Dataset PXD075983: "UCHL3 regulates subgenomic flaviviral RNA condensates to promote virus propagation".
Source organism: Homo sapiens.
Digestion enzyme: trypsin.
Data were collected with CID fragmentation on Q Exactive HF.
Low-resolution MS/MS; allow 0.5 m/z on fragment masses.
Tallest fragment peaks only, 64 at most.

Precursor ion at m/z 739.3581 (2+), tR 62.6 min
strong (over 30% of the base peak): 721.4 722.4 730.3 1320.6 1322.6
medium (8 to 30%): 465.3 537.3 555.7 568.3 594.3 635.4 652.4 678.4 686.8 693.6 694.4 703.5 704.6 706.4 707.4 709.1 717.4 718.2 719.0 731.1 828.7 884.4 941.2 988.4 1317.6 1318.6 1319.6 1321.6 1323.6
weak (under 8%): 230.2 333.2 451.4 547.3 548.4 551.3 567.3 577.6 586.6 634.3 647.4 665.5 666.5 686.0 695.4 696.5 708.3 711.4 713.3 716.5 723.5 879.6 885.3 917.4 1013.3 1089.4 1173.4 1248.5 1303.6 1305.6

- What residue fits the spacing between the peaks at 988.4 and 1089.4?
  Gap 101.0: threonine (T), residue mass 101.0.

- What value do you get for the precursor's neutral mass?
  1476.702 Da, where the mass equals 2 times (m/z − 1.00728).

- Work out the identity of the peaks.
  y6 721.4
y7 +Y 884.4
y8 +E 1013.3
b1 +[TMTpro]-C[Carbamidomethyl] 465.3
b2 +E 594.3
b4 +YC[Carbamidomethyl] 917.4
b5 +A 988.4
b6 +T 1089.4
b8 +TL 1303.6
y6-H2O 703.5
precursor-H2O^2 730.3
y6 iso1 722.4
y7 iso1 885.3

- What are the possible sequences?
  [TMTpro]-C[Carbamidomethyl]EYC[Carbamidomethyl]ATTLR - almost certain, 99%

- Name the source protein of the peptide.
  [F-actin]-monooxygenase MICAL3 (MICAL3, Q7RTP6), residues 791 to 799.

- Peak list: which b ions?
  b1, b2, b4, b5, b6 and b8.

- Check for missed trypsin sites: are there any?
  No, none.